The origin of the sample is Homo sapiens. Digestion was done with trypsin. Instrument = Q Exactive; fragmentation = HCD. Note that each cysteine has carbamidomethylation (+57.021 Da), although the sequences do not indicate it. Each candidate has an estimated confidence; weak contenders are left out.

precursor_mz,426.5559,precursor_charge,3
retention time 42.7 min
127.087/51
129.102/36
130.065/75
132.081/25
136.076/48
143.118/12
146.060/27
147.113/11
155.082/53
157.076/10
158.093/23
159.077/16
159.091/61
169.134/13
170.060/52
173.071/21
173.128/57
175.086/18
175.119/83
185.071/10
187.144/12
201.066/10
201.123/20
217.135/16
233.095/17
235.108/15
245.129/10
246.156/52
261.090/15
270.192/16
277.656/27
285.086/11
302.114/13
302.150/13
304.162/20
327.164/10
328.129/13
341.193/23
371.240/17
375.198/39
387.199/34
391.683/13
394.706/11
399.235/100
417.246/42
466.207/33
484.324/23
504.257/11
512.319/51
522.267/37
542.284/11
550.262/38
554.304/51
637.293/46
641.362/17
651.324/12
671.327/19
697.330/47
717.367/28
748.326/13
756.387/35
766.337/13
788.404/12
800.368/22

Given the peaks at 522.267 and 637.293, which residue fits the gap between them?
The observed gap, 115.026, agrees with the residue mass of aspartate (D), 115.027.

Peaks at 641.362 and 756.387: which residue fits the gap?
The interval measures 115.025 and matches aspartate (D), residue mass 115.027.

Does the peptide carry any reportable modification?
Yes, namely deamidation on Q3.

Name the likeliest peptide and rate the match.
RLQ[Deamidated]IEDFEAR
Probability correct: 99%
Not ruled out: none

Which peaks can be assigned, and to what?
127.087 is b2-NH3^2+; 158.093 is y1-NH3; 175.119 is y1; 246.156 is y2; 270.192 is b2; 371.240 is a3; 375.198 is y3; 399.235 is b3; 484.324 is a4; 504.257 is y4-H2O; 512.319 is b4; 522.267 is y4; 637.293 is y5; 641.362 is b5; 748.326 is y6-H2O; 756.387 is b6; 766.337 is y6

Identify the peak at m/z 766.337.
m/z 766.337 is due to y6, that is, the last 6 residues (EDFEAR), charge 1+.

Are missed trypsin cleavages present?
Missed cleavage count: 1; located after R1.